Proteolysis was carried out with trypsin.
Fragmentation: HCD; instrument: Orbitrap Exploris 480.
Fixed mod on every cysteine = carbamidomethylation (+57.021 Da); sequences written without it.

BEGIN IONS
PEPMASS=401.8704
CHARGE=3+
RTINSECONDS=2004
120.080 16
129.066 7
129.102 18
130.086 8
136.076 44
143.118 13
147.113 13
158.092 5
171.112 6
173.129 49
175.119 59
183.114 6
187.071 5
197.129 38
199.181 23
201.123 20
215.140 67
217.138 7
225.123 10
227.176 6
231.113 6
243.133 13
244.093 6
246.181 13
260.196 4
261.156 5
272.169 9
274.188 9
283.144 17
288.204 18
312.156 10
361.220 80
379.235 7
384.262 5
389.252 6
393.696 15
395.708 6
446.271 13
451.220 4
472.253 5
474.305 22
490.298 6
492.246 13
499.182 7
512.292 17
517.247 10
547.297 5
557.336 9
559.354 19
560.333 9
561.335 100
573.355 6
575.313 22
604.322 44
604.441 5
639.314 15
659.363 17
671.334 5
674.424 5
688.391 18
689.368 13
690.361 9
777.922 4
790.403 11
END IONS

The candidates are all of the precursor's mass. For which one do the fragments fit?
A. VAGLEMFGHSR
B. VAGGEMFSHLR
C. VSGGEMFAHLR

B, peptide VAGGEMFSHLR.

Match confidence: secure, 99%
Ions assigned: F immonium (120.080), a2 (143.118), y1-NH3 (158.092), b2 (171.112), y1 (175.119), y2 (288.204), y6++ (395.708), y7-H2O++ (451.220), y4 (512.292), y9++ (517.247), y5 (659.363), y6 (790.403)